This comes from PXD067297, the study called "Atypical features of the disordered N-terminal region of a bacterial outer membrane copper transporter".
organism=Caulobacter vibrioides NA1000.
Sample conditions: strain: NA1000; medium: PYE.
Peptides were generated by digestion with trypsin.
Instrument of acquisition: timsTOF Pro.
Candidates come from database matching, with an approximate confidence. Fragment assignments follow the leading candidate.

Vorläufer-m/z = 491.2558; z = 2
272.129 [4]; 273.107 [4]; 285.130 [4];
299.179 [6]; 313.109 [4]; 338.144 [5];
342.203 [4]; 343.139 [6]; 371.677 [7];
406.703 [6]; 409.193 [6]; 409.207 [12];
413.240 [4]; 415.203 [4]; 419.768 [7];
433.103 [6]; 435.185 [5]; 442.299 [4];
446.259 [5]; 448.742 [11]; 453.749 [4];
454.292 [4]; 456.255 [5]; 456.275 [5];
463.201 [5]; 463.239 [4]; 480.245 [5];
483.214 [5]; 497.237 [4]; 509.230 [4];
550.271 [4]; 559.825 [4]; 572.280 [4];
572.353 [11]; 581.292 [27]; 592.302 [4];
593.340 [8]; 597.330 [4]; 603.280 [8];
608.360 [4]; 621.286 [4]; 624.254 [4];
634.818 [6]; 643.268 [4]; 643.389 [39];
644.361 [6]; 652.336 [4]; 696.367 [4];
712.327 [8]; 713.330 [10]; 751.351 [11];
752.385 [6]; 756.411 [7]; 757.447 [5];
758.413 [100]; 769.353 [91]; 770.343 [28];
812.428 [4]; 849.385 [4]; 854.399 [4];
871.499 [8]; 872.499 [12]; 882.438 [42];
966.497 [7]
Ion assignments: 409.207 (y(3)), 435.185 (TAFD internal), 480.245 (y(4)), 581.292 (y(5)), 712.327 (y(6)), 769.353 (y(7)), 882.438 (y(8))
Possible peptides:
1. VIGMTAFDK (firm, 99%)
Formula: C44H72N10O13S | Precursor error: -3.1 ppm | Cleavages seen: 6 of 8 | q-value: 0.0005 | From protein: TonB-dependent outer membrane channel HutA (hutA, A0A0H3CA06) | Organism: Caulobacter vibrioides | Neutral mass: 980.497 Da | Specificity: one end was not made by the enzyme | Residues the ladder does not order: F7-K9